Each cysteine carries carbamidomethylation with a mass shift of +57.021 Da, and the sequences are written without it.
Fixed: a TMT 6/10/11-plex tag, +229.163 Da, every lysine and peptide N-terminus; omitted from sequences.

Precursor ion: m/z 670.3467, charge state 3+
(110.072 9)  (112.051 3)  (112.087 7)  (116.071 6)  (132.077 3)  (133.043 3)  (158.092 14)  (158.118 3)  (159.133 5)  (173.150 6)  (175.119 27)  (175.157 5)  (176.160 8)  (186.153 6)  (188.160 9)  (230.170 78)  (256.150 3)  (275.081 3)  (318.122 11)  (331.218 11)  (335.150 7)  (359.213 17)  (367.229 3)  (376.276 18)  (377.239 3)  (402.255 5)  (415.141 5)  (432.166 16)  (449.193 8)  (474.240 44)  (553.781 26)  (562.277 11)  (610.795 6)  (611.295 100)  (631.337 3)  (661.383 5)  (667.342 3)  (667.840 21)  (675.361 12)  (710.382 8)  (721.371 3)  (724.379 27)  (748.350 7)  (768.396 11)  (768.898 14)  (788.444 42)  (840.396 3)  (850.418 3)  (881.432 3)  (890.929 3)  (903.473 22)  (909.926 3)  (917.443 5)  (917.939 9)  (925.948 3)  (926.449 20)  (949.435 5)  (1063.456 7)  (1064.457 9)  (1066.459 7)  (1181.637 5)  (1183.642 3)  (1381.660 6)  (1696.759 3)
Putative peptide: EDCKDDILINCR (confident)
Molecular formula: C77[13C]8H143N21[15N]2O28S2; Theoretical neutral mass: 2008.0123 Da; Mass error: +2.9 ppm; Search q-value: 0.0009; Source protein: DDB1- and CUL4-associated factor 6 (Dcaf6, Q9DC22); Position in protein: 180-191; Measured neutral mass: 2008.018 Da; Order not fixed by the main ion series: C3-D5
Ion assignments:
m/z 175.12: y1
m/z 335.15: y2
m/z 449.19: y3
m/z 562.28: y4
m/z 675.36: y5
m/z 788.44: y6
m/z 903.47: y7
m/z 768.40: y10++
m/z 359.21: b1
m/z 474.24: b2
m/z 553.78: b5++
m/z 611.30: b6++
m/z 667.84: b7++
m/z 724.38: b8++
m/z 158.09: y1-NH3
m/z 318.12: y2-NH3
m/z 432.17: y3-NH3
m/z 331.22: a1
m/z 275.08: int NC
m/z 748.35: int DCKD
m/z 112.09: imm R-NH3
m/z 133.04: imm C(cam)
m/z 230.17: whole tag
m/z 768.90: y10++ isotope

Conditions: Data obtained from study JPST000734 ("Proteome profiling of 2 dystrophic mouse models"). Species: Mus musculus. The sample: strain: C57BL/6 background; material: tibialis anterior muscle; health: mixed: healthy and Duchenne muscular dystrophy models; time: 80 weeks of age; multiplexed genotypes: wild type, mdx, mdx52 (3 mice each); fraction: IEF fraction 28. Proteins were proteolysed with trypsin. Setup: Q Exactive, HCD.